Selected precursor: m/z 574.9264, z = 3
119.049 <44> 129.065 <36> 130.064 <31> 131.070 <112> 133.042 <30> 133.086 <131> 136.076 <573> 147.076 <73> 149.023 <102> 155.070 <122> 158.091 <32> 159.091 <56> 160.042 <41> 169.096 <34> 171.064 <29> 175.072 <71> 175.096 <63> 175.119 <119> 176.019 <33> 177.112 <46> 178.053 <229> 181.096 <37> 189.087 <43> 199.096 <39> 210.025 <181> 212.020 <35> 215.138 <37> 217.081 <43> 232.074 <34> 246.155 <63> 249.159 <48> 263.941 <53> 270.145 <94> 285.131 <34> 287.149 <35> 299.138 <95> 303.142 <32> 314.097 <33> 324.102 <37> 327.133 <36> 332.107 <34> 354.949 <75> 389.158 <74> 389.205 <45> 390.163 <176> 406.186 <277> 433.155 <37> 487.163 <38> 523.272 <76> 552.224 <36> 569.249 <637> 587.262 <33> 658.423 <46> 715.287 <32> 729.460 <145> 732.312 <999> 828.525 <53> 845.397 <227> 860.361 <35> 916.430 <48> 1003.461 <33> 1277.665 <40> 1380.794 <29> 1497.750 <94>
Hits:
  SSLTSEDSALYYC[Carbamidomethyl]AR	50%
  SSLTSEDSAIYYC[Carbamidomethyl]AR	50%
Measured neutral mass: 1721.757 Da
Matched peaks for the first candidate: y1 175.119, y2 246.155, y3 406.186, y4 569.249, y4 2+ 285.131, y5 732.312, y6 845.397, y7 916.430, y8 1003.461, b2 175.072, b4 389.205, y1-NH3 158.091, y3-NH3 389.158, y4-NH3 552.224, y5-NH3 715.287, b3-H2O 270.145, b6-H2O 587.262, b9-H2O 860.361, a2 147.076, TS internal 189.087, LT internal 215.138, SE internal 217.081, C[Carbamidomethyl]A internal 232.074, YY-CO internal 299.138, SED-H2O internal 314.097, YC[Carbamidomethyl] internal 324.102, YY internal 327.133, SED internal 332.107, TSED internal 433.155, YYC[Carbamidomethyl] internal 487.163, Imm-C(cam) 133.042, Imm-Y 136.076

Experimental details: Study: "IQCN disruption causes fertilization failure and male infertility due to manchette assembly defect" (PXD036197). The sample was taken from Mus musculus. The proteins underwent trypsin digestion. Source instrument: Q Exactive HF. Fragments with a clear isotope pattern were recalculated as singly charged ions.